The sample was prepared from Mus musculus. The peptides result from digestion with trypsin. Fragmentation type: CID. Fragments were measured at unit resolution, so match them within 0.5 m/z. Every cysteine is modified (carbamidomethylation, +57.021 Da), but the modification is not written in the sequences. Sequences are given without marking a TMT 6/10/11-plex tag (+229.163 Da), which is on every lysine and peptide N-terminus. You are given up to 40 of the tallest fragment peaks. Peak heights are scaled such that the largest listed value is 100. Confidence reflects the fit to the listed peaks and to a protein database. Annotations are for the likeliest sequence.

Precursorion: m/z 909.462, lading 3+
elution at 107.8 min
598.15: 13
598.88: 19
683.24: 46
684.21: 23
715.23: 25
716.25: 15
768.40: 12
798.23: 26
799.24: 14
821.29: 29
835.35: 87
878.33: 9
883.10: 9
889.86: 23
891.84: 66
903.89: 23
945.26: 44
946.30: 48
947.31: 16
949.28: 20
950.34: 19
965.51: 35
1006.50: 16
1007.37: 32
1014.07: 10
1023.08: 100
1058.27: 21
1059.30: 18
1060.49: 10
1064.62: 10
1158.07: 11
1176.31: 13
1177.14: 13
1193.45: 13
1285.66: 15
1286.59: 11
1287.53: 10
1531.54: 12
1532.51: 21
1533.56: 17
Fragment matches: 683.24 (y(3) +CFK); 798.23 (y(4) +D); 945.26 (y(5) +F); 1058.27 (y(6) +L); 598.15 (y(7)²⁺ +H); 889.86 (y(12)²⁺); 1006.50 (y(14)²⁺ +FS); 715.23 (b(4)); 949.28 (b(6) +FS); 1531.54 (b(11)); 835.35 (b(12)²⁺ +H); 891.84 (b(13)²⁺ +L); 1176.31 (b(17)²⁺); 684.21 (y(3) 13C); 716.25 (b(4) 13C); 799.24 (y(4) 13C)
Peptide matches: {"LAWDFSPEQLDHLFDCFK": "probable"}
Mods: only the fixed ones
Calculated monoisotopic mass: 2725.3616 Da
Bond coverage: 8 of 17
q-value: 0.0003
From protein: Ubiquitin carboxyl-terminal hydrolase 9X (Usp9x, P70398)
Location: 456-473
Organism: Mus musculus
Neutral mass: 2725.364 Da